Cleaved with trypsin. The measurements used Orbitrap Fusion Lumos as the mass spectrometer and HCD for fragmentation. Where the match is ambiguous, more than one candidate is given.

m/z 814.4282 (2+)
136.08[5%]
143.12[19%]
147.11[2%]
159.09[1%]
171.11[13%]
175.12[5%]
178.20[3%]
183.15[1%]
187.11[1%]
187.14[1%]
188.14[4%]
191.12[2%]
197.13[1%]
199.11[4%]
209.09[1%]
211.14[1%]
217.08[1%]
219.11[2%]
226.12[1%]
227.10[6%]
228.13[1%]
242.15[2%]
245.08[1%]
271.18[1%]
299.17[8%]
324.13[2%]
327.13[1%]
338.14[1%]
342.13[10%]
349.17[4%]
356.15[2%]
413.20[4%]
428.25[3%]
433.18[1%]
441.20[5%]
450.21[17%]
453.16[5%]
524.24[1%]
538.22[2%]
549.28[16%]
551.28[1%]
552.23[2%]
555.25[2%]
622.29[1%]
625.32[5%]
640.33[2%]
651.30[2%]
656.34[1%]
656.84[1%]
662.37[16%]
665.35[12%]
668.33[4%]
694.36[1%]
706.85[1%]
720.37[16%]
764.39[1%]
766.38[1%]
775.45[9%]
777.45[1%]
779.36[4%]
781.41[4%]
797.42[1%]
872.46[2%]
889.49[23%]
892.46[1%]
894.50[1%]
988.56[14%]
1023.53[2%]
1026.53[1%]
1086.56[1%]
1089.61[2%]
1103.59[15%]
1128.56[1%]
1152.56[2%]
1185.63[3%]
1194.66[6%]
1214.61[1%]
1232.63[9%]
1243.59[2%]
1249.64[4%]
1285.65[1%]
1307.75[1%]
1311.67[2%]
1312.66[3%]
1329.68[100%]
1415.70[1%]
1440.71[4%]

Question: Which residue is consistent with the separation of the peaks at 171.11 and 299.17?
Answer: A residue mass of 128.06, that of glutamine (Q), matches the observed gap of 128.06.

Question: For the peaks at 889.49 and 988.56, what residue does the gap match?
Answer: The gap equals 99.07 and corresponds to valine (V), which has a residue mass of 99.07.

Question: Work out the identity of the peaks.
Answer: y(1) +R = 175.12 | y(2) +C(+71.04) = 349.17 | y(3) +T = 450.21 | y(4) +V = 549.28 | y(5) +L = 662.37 | y(6) +L = 775.45 | y(7) +N = 889.49 | y(8) +V = 988.56 | y(9) +D = 1103.59 | y(10) +E = 1232.63 | y(11) +P = 1329.68 | y(11)^2+ = 665.35 | b(2) +GL = 171.11 | b(3) +Q = 299.17 | y(3)-NH3 = 433.18 | y(7)-NH3 = 872.46 | y(9)-NH3 = 1086.56 | y(10)-H2O = 1214.61 | y(11)-H2O = 1311.67 | y(11)-NH3 = 1312.66 | y(11)-H2O^2+ = 656.34 | y(11)-NH3^2+ = 656.84 | y(12)-NH3 = 1440.71 | y(12)-H2O^2+ = 720.37 | b(6)-H2O = 622.29 | a(2) = 143.12 | a(3) = 271.18 | PE-CO internal = 199.11 | PE-H2O internal = 209.09 | ED-CO internal = 217.08 | QP internal = 226.12 | PE internal = 227.10 | NL internal = 228.13 | LQ internal = 242.15 | ED internal = 245.08 | PED internal = 342.13 | PEDV internal = 441.20 | PEDVN internal = 555.25 | PEDVNL internal = 668.33

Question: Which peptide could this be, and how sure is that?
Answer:
* GLQPEDVNLLVTC(+71.04)R (strong, 90%)

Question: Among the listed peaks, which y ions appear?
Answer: y1, y2, y3, y4, y5, y6, y7, y8, y9, y10 and y11.

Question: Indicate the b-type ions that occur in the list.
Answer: b2 and b3.

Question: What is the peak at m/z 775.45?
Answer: The ion observed at m/z 775.45 is y(6). It represents the last 6 residues (LLVTCR), charge 1+.

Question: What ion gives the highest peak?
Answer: That's y(11) at m/z 1329.68, in other words the last 11 residues (PEDVNLLVTCR), charge 1+.